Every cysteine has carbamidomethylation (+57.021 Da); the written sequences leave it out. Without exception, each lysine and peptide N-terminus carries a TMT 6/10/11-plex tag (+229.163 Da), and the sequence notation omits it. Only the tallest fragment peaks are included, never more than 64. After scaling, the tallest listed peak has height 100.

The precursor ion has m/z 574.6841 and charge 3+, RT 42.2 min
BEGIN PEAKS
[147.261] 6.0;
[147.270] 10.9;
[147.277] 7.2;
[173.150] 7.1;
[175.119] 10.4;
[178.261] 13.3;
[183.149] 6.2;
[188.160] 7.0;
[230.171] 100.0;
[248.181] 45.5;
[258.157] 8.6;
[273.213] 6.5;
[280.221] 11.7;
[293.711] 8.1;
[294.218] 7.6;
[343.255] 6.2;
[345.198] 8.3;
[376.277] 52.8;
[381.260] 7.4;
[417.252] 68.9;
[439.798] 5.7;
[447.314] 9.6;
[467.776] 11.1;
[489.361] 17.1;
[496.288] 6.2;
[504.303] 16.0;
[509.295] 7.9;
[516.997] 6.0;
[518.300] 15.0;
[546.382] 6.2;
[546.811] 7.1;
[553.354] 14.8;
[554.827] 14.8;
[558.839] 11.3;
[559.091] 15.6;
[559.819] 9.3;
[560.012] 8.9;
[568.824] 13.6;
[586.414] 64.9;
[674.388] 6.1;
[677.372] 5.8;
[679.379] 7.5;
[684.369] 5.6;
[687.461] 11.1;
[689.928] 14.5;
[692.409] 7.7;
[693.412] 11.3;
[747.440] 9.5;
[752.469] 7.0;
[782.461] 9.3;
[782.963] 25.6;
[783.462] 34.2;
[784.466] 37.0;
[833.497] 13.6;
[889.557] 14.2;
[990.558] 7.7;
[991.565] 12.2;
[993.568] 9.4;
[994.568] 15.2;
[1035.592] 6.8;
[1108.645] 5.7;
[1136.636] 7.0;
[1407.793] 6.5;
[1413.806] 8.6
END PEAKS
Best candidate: KMDTTTPLK
Probability: 90%
Mass error: -3.5 ppm
Cleavages seen: 7 of 8
Measured neutral mass: 1721.030 Da
Fragment annotation:
BEGIN PEAKS
[147.261] 6.0 <n/a>;
[147.270] 10.9 <n/a>;
[147.277] 7.2 <n/a>;
[173.150] 7.1 <n/a>;
[175.119] 10.4 <n/a>;
[178.261] 13.3 <n/a>;
[183.149] 6.2 <n/a>;
[188.160] 7.0 <n/a>;
[230.171] 100.0 <cleaved tag>;
[248.181] 45.5 <n/a>;
[258.157] 8.6 <n/a>;
[273.213] 6.5 <n/a>;
[280.221] 11.7 <n/a>;
[293.711] 8.1 <y3²⁺>;
[294.218] 7.6 <b1²⁺>;
[343.255] 6.2 <n/a>;
[345.198] 8.3 <n/a>;
[376.277] 52.8 <y1>;
[381.260] 7.4 <n/a>;
[417.252] 68.9 <b3²⁺>;
[439.798] 5.7 <n/a>;
[447.314] 9.6 <n/a>;
[467.776] 11.1 <b4²⁺>;
[489.361] 17.1 <y2>;
[496.288] 6.2 <n/a>;
[504.303] 16.0 <n/a>;
[509.295] 7.9 <b5-H2O²⁺>;
[516.997] 6.0 <n/a>;
[518.300] 15.0 <b5²⁺>;
[546.382] 6.2 <n/a>;
[546.811] 7.1 <n/a>;
[553.354] 14.8 <n/a>;
[554.827] 14.8 <n/a>;
[558.839] 11.3 <n/a>;
[559.091] 15.6 <n/a>;
[559.819] 9.3 <b6-H2O²⁺>;
[560.012] 8.9 <n/a>;
[568.824] 13.6 <b6²⁺>;
[586.414] 64.9 <y3>;
[674.388] 6.1 <n/a>;
[677.372] 5.8 <n/a>;
[679.379] 7.5 <n/a>;
[684.369] 5.6 <n/a>;
[687.461] 11.1 <y4>;
[689.928] 14.5 <n/a>;
[692.409] 7.7 <n/a>;
[693.412] 11.3 <n/a>;
[747.440] 9.5 <n/a>;
[752.469] 7.0 <n/a>;
[782.461] 9.3 <n/a>;
[782.963] 25.6 <n/a>;
[783.462] 34.2 <n/a>;
[784.466] 37.0 <n/a>;
[833.497] 13.6 <b3>;
[889.557] 14.2 <y6>;
[990.558] 7.7 <n/a>;
[991.565] 12.2 <n/a>;
[993.568] 9.4 <n/a>;
[994.568] 15.2 <n/a>;
[1035.592] 6.8 <b5>;
[1108.645] 5.7 <a6>;
[1136.636] 7.0 <b6>;
[1407.793] 6.5 <n/a>;
[1413.806] 8.6 <n/a>
END PEAKS

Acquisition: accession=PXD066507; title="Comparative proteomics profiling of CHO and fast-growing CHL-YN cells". The sample was obtained from Cricetulus griseus. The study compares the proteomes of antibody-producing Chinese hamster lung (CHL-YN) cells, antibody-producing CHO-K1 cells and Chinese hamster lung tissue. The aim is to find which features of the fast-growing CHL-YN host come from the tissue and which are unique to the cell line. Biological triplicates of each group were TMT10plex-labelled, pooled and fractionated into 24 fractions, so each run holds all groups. Recorded for this sample: tmt channels: CHO-K1-IgG cells, CHL-YN-IgG cells, lung tissue (triplicates); fraction: 24. The digesting enzyme was trypsin. Data were collected with HCD fragmentation on Orbitrap Fusion Lumos.